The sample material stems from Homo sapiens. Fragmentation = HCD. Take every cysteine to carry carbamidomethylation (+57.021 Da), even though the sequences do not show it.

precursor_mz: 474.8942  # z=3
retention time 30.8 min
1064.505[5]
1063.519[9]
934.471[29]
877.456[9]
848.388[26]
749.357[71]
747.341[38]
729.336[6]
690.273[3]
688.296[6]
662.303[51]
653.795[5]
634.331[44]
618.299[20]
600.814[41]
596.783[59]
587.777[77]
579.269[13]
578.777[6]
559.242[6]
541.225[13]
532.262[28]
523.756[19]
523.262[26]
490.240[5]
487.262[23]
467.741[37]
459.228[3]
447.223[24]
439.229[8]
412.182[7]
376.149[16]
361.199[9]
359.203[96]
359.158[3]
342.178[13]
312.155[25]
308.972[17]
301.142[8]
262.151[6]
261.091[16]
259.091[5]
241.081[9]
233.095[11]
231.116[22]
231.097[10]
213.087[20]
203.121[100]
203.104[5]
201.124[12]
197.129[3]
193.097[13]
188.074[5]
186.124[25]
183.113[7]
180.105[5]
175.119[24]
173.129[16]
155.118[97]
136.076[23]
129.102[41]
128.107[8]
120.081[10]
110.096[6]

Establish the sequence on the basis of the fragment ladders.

The precursor appears at m/z 474.8942 with charge 3+; its neutral mass is 1421.661 Da.

The y series is read from the C-terminus and starts from water plus a proton (19.018):
y1 175.119: +156.101 = R
y2 262.151: +87.032 = S
y3 359.203: +97.052 = P
y4 487.262: +128.059 = Q
y5 634.331: +147.069 = F
y6 749.357: +115.026 = D
y7 877.456: +128.099 = K
y8 934.471: +57.015 = G
y9 1063.519: +129.048 = E
Spacing between the final y ion and MH+: 359.15 = a gap, left open

Combined: (359.15 Da)EGKDFQPSR. These steps give only the mass of each gap.

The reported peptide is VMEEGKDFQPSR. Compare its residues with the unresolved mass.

The gap of 359.15 is VME, calculated 359.151.
Total: 1421.661 Da calculated, 1421.661 Da from the precursor.

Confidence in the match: 0.99
Ion assignments: {"175.119": "y1", "262.151": "y2", "359.203": "y3", "180.105": "y3^2+", "487.262": "y4", "634.331": "y5", "749.357": "y6", "877.456": "y7", "439.229": "y7^2+", "934.471": "y8", "467.741": "y8^2+", "1063.519": "y9", "532.262": "y9^2+", "596.783": "y10^2+", "662.303": "y11^2+", "231.116": "b2", "342.178": "y3-17", "459.228": "y8-17^2+", "523.262": "y9-18^2+", "587.777": "y10-18^2+", "653.795": "y11-17^2+", "203.121": "a2", "186.124": "int GK", "231.097": "int EE-28", "233.095": "int ME-28", "241.081": "int EE-18", "259.091": "int EE", "261.091": "int ME", "120.081": "imm F"}